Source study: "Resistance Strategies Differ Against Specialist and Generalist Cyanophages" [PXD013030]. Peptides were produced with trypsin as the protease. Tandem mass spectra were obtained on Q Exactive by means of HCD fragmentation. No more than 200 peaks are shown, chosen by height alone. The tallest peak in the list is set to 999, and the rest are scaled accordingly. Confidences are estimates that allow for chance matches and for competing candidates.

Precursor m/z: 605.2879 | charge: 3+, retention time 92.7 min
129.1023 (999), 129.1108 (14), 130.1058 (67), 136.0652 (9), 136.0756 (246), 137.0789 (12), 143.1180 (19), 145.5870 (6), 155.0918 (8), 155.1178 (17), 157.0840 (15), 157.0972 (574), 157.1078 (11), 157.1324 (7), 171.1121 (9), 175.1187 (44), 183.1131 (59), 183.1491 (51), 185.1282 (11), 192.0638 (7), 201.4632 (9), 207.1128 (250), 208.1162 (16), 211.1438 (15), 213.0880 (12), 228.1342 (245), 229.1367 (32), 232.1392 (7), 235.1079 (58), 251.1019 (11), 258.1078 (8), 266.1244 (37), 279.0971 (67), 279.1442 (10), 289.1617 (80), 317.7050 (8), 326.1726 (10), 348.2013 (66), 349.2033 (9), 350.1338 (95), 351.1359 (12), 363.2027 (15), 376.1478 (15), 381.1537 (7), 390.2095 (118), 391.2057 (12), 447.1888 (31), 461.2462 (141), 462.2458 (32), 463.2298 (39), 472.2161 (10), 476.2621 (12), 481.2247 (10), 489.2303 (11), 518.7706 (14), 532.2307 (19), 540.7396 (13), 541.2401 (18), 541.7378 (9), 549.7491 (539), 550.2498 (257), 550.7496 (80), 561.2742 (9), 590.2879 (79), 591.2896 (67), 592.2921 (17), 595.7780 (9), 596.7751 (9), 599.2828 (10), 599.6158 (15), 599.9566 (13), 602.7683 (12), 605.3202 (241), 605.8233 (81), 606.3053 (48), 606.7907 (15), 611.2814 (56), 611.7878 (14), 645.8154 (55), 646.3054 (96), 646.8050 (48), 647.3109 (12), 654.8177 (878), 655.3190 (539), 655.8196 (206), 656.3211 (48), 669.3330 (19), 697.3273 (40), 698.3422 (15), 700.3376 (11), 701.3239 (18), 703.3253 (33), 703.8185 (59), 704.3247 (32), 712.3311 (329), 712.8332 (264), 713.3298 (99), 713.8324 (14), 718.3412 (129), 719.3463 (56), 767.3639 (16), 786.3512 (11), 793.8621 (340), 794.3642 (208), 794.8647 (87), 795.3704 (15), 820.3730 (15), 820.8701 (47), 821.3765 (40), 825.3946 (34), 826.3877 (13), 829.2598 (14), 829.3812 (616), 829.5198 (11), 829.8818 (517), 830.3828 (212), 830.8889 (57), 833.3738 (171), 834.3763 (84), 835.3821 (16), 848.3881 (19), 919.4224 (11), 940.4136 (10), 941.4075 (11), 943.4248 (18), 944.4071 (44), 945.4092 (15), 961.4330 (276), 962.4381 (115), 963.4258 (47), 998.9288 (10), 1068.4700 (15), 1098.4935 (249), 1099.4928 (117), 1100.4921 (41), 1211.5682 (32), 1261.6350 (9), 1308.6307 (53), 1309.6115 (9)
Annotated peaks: y1 (175.1187), y2 (232.1392), y3 (289.1617), y4 (390.2095), y5 (461.2462), y6 (590.2879), y7 (718.3412), y8 (833.3738), y9 (961.4330), y9²⁺ (481.2247), y10 (1098.4935), y10²⁺ (549.7491), y11 (1211.5682), y12 (1308.6307), y12²⁺ (654.8177), y13²⁺ (712.3311), y14²⁺ (793.8621), y15²⁺ (829.3812), b2 (157.0972), b3 (228.1342), b16²⁺ (820.3730), y1-H2O (157.1078), y7-H2O (700.3376), y7-NH3 (701.3239), y9-H2O (943.4248), y9-NH3 (944.4071), y9-H2O²⁺ (472.2161), y10-H2O²⁺ (540.7396), y10-NH3²⁺ (541.2401), y12-H2O²⁺ (645.8154), y12-NH3²⁺ (646.3054), y13-H2O²⁺ (703.3253), y15-NH3²⁺ (820.8701), b13-H2O²⁺ (703.8185), a2 (129.1023), prec-H2O³⁺ (599.2828), prec-NH3³⁺ (599.6158), internal VA-CO (143.1180), internal VA (171.1121), internal PI-CO (183.1491), internal AY-CO (207.1128), internal PI (211.1438), internal DP (213.0880), internal AY (235.1079), internal YD-CO (251.1019), internal QE (258.1078), internal HQ (266.1244), internal YD (279.0971), internal DPI (326.1726), internal PIH (348.2013), internal AYD (350.1338), internal YDP (376.1478), internal HQD (381.1537), internal AYDP (447.1888), internal DPIH (463.2298), internal PIHQ (476.2621), internal YDPI (489.2303), internal PIHQD (591.2896), internal PIHQDQ (719.3463), imm(Y) (136.0756), a2 M+1 (130.1058), imm(Y) M+1 (137.0789), internal AY-CO M+1 (208.1162), b3 M+1 (229.1367), internal PIH M+1 (349.2033), internal AYD M+1 (351.1359), y5 M+1 (462.2458), y10-NH3²⁺ M+1 (541.7378), y10²⁺ M+1 (550.2498), y10²⁺ M+2 (550.7496), internal PIHQD M+1 (592.2921), y12-NH3²⁺ M+1 (646.8050), y12-NH3²⁺ M+2 (647.3109), y12²⁺ M+1 (655.3190), y12²⁺ M+2 (655.8196), y12²⁺ M+3 (656.3211), b13-H2O²⁺ M+1 (704.3247), y13²⁺ M+1 (712.8332), y13²⁺ M+2 (713.3298), y13²⁺ M+3 (713.8324), y14²⁺ M+1 (794.3642), y14²⁺ M+2 (794.8647), y14²⁺ M+3 (795.3704), y15-NH3²⁺ M+1 (821.3765), y15²⁺ M+1 (829.8818), y15²⁺ M+2 (830.3828), y15²⁺ M+3 (830.8889), y8 M+1 (834.3763), y8 M+2 (835.3821), y9-NH3 M+1 (945.4092), y9 M+1 (962.4381), y10 M+1 (1099.4928), y10 M+2 (1100.4921)
Candidate peptides:
* GVAYDPIHQDQEATGGR, 99%
Elemental formula: C76H116N24O28
Calculated mass: 1812.8391 Da
Residues whose order the peaks leave open: G1-V2